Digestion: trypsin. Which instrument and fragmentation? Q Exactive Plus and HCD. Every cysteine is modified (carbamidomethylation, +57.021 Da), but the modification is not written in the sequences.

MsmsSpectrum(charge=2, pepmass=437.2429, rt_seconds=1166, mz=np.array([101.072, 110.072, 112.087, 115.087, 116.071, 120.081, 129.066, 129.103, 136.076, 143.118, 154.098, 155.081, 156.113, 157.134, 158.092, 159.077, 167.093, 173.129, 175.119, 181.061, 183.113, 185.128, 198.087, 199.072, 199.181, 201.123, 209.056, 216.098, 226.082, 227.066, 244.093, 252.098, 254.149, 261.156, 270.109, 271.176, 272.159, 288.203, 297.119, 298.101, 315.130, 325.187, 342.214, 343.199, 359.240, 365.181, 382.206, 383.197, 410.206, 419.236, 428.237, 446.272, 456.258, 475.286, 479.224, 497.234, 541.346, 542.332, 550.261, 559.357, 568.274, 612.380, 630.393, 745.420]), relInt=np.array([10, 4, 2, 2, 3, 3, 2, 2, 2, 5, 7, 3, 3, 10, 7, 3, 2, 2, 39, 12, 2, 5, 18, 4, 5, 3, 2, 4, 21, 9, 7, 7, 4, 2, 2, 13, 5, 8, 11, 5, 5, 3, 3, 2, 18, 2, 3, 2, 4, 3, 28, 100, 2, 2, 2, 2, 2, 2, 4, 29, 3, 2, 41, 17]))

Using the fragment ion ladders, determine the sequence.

Precursor record: m/z 437.2429 | charge 2+ | neutral mass 872.471 Da.

The y ladder begins at 19.018 (water plus a proton) and is read from the C-terminus:
y1 175.119: +156.101 = R
y2 288.203: +113.084 = L/I
y3 359.240: +71.037 = A
y4 446.272: +87.032 = S
y5 559.357: +113.085 = L/I
y6 630.393: +71.036 = A
y7 745.420: +115.027 = D
The whole peptide (MH+) lies 128.06 above the last y ion, matching Q

b ions in order from the N-terminus, measured from a proton (1.007):
b2 244.093: +243.086 = maybe D + Q, or E + N, or G + W; order not shown
b3 315.130: +71.037 = A

Result: QDALSAIR, 872.472 Da (calculated). The mass differences alone cannot distinguish L from I.

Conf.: 98%
Peak annotations: 175.119 -> y1 | 288.203 -> y2 | 359.240 -> y3 | 446.272 -> y4 | 559.357 -> y5 | 630.393 -> y6 | 745.420 -> y7 | 244.093 -> b2 | 315.130 -> b3 | 158.092 -> y1-NH3 | 271.176 -> y2-NH3 | 342.214 -> y3-NH3 | 541.346 -> y5-H2O | 542.332 -> y5-NH3 | 612.380 -> y6-H2O | 226.082 -> b2-H2O | 227.066 -> b2-NH3 | 297.119 -> b3-H2O | 298.101 -> b3-NH3 | 410.206 -> b4-H2O | 497.234 -> b5-H2O | 568.274 -> b6-H2O | 101.072 -> a1 | 216.098 -> a2 | 428.237 -> precursor-H2O^2 | 157.134 -> AL-CO internal | 159.077 -> SA internal | 173.129 -> LS-CO internal | 183.113 -> LS-H2O internal | 185.128 -> AL internal | 201.123 -> LS internal | 254.149 -> ALS-H2O internal | 272.159 -> ALS internal | 343.199 -> ALSA internal | 112.087 -> Imm-R-NH3